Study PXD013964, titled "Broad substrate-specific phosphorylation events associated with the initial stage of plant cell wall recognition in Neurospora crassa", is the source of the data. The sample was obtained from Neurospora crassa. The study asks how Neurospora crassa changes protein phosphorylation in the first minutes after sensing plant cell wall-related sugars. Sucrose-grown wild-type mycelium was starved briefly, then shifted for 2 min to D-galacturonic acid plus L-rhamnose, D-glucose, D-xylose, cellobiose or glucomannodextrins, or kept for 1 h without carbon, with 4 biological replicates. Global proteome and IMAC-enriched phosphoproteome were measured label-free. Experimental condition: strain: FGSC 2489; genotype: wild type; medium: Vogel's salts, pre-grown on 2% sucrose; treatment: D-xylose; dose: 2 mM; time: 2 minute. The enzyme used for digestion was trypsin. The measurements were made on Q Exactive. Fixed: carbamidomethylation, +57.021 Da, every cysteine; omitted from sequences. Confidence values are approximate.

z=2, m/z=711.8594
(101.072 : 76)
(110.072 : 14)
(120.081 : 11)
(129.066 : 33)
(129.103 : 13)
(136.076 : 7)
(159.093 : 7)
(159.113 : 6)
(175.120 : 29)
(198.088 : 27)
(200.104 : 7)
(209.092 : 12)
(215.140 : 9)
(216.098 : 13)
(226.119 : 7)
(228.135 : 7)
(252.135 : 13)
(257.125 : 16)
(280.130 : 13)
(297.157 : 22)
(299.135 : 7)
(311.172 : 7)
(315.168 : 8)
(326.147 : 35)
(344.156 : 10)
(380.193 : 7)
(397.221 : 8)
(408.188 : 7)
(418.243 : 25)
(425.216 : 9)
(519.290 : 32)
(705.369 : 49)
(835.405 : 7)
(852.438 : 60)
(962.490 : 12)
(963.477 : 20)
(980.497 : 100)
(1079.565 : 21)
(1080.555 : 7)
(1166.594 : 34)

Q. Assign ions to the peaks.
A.
y1 +R: 175.120
y4 +GSV: 418.243
y5 +T: 519.290
y6 +W: 705.369
y7 +F: 852.438
y8 +Q: 980.497
y9 +V: 1079.565
y10 +S: 1166.594
b2 +GA: 129.066
b3 +Q: 257.125
b4 +S: 344.156
y7-NH3: 835.405
y8-H2O: 962.490
y8-NH3: 963.477
b4-H2O: 326.147
b5-H2O: 425.216
a2: 101.072
int(QS-H2O): 198.088
int(AQ): 200.104
int(QS): 216.098
int(VQ): 228.135
int(QSV-H2O): 297.157
int(QSV): 315.168
imm(F): 120.081
imm(W): 159.093

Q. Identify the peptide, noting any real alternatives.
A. GAQSVQFWTGSVR
Certainty: high

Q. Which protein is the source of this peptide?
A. Uncharacterized protein (NCU09693, V5IL77), residues 51 to 63.

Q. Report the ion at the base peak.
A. m/z 980.497 is labelled y8, which refers to the last 8 residues (QFWTGSVR), charge 1+.